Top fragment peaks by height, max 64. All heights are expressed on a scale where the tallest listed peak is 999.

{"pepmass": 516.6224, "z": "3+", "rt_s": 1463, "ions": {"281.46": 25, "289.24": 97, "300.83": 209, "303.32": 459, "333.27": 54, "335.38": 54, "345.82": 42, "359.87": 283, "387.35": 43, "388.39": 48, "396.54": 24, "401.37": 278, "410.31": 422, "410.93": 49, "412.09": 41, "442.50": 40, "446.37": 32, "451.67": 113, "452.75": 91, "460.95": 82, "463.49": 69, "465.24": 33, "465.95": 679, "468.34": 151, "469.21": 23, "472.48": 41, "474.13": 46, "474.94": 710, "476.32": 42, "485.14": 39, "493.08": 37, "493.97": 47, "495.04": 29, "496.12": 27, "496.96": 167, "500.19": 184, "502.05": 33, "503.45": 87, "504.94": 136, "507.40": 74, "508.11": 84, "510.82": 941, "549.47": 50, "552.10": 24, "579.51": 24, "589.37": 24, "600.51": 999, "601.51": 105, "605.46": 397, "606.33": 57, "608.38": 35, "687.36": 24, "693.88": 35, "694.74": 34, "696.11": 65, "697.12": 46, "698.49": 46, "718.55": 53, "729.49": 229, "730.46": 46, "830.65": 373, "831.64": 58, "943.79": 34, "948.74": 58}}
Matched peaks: 333.27 [y3 +ASR] | 446.37 [y4 +L] | 503.45 [y5 +G] | 600.51 [y6 +P] | 300.83 [y6 2+] | 729.49 [y7 +E] | 830.65 [y8 +T] | 472.48 [y9 2+ +L] | 468.34 [b1 +(+304.21)-Y] | 605.46 [b2 +H] | 303.32 [b2 2+] | 718.55 [b3 +L] | 359.87 [b3 2+] | 410.31 [b4 2+ +T] | 948.74 [b5 +E] | 474.94 [b5 2+] | 552.10 [b7 2+ +PG] | 465.95 [b5-H2O 2+] | 510.82 [p-H2O 3+] | 469.21 [b1 13C] | 601.51 [y6 13C] | 606.33 [b2 13C] | 730.46 [y7 13C] | 831.64 [y8 13C]
Putative IDs:
  (+304.21)-YHLTEPGLASR (very strong)
Mods: a TMTpro tag on the N-terminus
Backbone bonds with an ion: 8 of 10
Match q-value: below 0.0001
From protein: Sphingomyelin phosphodiesterase 4 (SMPD4, Q9NXE4)
Species: Homo sapiens
Observed mass: 1546.845 Da
Residues whose order the peaks leave open: A9-R11

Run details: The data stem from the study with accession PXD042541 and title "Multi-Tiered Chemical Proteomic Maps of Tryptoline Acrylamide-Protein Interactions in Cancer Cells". Organism of origin: Homo sapiens. Sample details: strain: Ramos; material: cells. The digesting enzyme was trypsin. Fragment ions were generated by CID. Fragments were measured at unit resolution, so match them within 0.5 m/z.